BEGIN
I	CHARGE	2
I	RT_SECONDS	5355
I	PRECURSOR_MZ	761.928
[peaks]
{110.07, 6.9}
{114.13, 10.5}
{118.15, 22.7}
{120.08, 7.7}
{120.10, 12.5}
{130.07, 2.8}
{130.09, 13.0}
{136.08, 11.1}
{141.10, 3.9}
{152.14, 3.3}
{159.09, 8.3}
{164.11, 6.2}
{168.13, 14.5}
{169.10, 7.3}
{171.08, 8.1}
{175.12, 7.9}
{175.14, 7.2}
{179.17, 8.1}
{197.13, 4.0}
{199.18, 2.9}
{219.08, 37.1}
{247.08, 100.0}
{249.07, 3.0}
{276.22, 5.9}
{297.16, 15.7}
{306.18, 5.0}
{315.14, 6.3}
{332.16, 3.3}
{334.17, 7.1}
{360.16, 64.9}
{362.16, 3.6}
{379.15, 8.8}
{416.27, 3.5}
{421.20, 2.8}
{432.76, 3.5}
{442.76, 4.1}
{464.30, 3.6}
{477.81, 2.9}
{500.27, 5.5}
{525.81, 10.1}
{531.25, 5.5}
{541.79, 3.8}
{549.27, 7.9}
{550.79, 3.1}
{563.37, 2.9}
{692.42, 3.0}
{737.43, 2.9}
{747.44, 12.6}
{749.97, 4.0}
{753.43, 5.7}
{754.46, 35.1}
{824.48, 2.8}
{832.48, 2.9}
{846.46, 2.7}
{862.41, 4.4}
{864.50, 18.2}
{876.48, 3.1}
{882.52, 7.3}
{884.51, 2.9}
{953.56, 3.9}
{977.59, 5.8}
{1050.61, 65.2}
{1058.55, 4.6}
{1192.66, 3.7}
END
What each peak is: 175.12 is y1+ +R, 416.27 is y3+ +LQ, 754.46 is y6+ +PQL, 882.52 is y7+ +Q, 953.56 is y8+ +A, 1050.61 is y9+ +P, 525.81 is y9++, 247.08 is b2+ +DM, 360.16 is b3+ +L, 737.43 is y6-NH3+, 219.08 is a2+, 332.16 is a3+, 141.10 is int. PA-CO, 169.10 is int. PA, 297.16 is int. PAQ
Possible peptides:
1. DMLIPAQPQLLQR [99%]
Formula: C67H115N19O19S
Share of listed intensity explained: 54%
Backbone bonds with an ion: 8 of 12
Organism: Homo sapiens
Stretches of unproven order: D1-M2, P8-L10, L11-Q12

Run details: Organism: Homo sapiens. Fragmentation method: HCD.